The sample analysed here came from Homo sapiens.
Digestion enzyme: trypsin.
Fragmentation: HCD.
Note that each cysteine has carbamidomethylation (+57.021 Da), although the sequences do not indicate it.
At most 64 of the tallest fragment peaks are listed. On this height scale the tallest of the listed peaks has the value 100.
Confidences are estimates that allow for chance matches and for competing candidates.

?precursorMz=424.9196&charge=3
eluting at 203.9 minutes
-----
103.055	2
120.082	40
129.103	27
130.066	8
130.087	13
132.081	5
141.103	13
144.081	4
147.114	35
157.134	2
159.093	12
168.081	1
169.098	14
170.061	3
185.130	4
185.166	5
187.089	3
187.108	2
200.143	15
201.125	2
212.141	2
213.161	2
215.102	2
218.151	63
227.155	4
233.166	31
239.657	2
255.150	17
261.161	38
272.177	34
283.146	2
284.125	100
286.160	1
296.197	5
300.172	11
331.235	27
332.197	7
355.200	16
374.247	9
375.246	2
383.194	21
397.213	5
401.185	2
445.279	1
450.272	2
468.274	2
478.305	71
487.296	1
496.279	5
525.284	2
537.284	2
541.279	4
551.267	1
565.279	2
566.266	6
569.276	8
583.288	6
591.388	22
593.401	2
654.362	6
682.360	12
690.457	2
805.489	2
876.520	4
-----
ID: WLPADVIFLAK (prob. 99%)
Chemical formula: C64H97N13O14
Calculated mass: 1271.7278 Da
Share of listed intensity explained: 87%
Cleavages seen: 9 of 10
Residues whose order the peaks leave open: W1-L2
Ions assigned:
120.082 → imm F
129.103 → y1-H2O
130.087 → y1-NH3
141.103 → int PA-CO
147.114 → y1
157.134 → int LA-CO
159.093 → imm W
169.098 → int PA
185.130 → int LA
185.166 → int VI-CO
187.108 → int DV-CO
200.143 → y2-H2O
201.125 → y2-NH3
213.161 → int VI
215.102 → int DV
218.151 → y2
233.166 → int IF-CO
239.657 → y4++
261.161 → int IF
272.177 → a2
284.125 → int PAD
296.197 → y5++
300.172 → b2
331.235 → y3
332.197 → int FLA
374.247 → int IFL
383.194 → int PADV
397.213 → int LPAD
478.305 → y4
487.296 → y9++
496.279 → int PADVI
565.279 → b5-H2O
583.288 → b5
591.388 → y5
654.362 → a6
682.360 → b6
690.457 → y6
805.489 → y7
876.520 → y8